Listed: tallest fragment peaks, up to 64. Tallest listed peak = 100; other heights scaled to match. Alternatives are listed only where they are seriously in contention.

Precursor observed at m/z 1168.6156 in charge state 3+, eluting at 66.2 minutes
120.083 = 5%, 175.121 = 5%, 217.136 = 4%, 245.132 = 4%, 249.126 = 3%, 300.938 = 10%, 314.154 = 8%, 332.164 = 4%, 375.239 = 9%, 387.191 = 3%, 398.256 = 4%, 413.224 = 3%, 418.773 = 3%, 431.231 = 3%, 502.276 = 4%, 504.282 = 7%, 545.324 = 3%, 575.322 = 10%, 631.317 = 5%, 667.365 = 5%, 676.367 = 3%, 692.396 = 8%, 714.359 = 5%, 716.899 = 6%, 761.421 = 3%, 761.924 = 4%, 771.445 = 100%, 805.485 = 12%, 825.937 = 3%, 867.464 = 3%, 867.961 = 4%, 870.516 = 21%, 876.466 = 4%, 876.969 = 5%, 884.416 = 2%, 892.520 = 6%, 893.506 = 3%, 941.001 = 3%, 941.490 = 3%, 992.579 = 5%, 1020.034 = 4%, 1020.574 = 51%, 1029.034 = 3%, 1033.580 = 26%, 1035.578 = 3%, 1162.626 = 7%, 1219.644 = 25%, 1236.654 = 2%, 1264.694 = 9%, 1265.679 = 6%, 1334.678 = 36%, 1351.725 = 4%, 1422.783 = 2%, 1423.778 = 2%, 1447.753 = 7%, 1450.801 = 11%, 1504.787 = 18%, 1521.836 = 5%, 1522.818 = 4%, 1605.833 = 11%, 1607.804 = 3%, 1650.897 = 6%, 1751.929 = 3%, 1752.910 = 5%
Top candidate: RIQFFLSQPFSVAETFTGIN[Deamidated]GEYVPVAETVR
How sure: 99%
Elemental formula: C162H243N39O48
Calculated monoisotopic mass: 3502.7773 Da
Precursor error: +13.6 ppm
Backbone bonds with an ion: 25 of 30
Peak labels:
ion	m/z
imm F	120.083
y1	175.121
int PF-CO	217.136
int PF	245.132
int TF	249.126
int PFS-H2O	314.154
int PFS	332.164
y3	375.239
int SVAE	387.191
b3	398.256
int PFSV	431.231
b8-NH3^2	502.276
y4	504.282
b4	545.324
y5	575.322
int PFSVAE	631.317
b11-H2O^2	667.365
b11^2	676.367
b5	692.396
b12-H2O^2	716.899
b13^2	761.421
b13^2 13C	761.924
y7	771.445
b6	805.485
b14^2	825.937
b15-H2O^2	867.464
b15-NH3^2	867.961
y8	870.516
b15^2	876.466
b15^2 13C	876.969
b7	892.520
b16-H2O^2	941.001
b16-NH3^2	941.490
a8	992.579
b18-H2O^2	1020.034
b8	1020.574
b18^2	1029.034
y9	1033.580
y10	1162.626
y11	1219.644
b10	1264.694
y12	1334.678
b11	1351.725
y13	1447.753
b12	1450.801
y14	1504.787
b13	1521.836
y15	1605.833
b14	1650.897
b15	1751.929
y16	1752.910

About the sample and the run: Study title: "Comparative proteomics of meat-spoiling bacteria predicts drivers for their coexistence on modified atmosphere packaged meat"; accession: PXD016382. Protein digestion was performed with trypsin. The mass spectrometer used was Q Exactive HF-X, with HCD as the fragmentation method.